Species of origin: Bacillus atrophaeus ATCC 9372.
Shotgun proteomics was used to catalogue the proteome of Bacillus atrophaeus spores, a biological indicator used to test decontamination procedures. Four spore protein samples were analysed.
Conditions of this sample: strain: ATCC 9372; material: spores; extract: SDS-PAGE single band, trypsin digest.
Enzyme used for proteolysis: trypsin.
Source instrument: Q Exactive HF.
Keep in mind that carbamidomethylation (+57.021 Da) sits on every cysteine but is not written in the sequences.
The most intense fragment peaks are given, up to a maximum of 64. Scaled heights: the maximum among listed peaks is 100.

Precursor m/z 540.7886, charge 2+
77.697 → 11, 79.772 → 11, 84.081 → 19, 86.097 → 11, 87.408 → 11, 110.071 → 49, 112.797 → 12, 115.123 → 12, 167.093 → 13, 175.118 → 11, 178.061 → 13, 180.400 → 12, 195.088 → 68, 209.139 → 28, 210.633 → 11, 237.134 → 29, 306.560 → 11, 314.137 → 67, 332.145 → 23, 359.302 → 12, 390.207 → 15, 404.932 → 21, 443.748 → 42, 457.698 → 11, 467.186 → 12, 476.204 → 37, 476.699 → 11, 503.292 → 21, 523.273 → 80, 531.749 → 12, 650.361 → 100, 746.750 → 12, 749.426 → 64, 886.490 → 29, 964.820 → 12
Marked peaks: 86.097 is imm. L/I | 110.071 is imm. H | 167.093 is a2 | 175.118 is y1 | 195.088 is b2 | 209.139 is internal-HV-CO | 237.134 is internal-HV | 314.137 is b3-H2O | 332.145 is b3 | 390.207 is y4 | 443.748 is y8^2 | 503.292 is y5 | 650.361 is y6 | 749.426 is y7 | 886.490 is y8
Top candidate: GHHVFIASGR (confidence 99%)
Molecular formula: C48H73N17O12
Calculated mass: 1079.5625 Da
Mass error: +0.2 ppm
Explained intensity: 62%
Cleavages seen: 6 of 9
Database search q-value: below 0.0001
Neutral mass: 1079.563 Da